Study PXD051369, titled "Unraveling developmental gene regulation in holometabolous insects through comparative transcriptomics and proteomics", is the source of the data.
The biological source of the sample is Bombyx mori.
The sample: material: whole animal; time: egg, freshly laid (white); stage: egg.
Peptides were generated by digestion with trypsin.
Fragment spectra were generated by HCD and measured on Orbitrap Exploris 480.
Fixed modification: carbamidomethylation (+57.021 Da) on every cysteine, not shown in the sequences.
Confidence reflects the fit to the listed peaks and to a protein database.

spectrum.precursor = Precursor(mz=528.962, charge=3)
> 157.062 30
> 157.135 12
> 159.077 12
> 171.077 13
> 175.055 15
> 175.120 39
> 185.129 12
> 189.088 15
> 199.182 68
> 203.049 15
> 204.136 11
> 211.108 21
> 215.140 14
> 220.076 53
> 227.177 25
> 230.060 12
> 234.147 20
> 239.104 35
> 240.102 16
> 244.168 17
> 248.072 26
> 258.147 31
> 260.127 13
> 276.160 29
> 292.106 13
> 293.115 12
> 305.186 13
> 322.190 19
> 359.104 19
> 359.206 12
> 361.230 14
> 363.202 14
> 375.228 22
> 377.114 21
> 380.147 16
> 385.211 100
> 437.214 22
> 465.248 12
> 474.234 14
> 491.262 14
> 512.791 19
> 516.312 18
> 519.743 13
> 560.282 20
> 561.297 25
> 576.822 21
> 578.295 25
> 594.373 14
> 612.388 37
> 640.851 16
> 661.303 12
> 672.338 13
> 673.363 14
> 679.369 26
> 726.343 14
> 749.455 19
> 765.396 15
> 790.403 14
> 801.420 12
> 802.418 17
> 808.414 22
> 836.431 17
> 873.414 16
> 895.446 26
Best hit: RQILTHFQQQASK, firm
Modifications: none
Molecular formula: C69H113N23O20
Theoretical neutral mass: 1583.8532 Da
Share of listed intensity explained: 18%
Protein match: K Homology domain-containing protein (A0A8R2QUL6)
Residues: 136-148
Species: Bombyx mori
Observed mass: 1583.864 Da
Order taken from the database: R1-T5, F7-Q8, S12-K13
Annotation:
612.39	b5
561.30	y5
375.23	b6^2
576.82	b9^2
234.15	y2
749.46	b6
512.79	b8^2
836.43	y7
640.85	b10^2
594.37	b5-H2O
305.19	y3
672.34	y6-NH3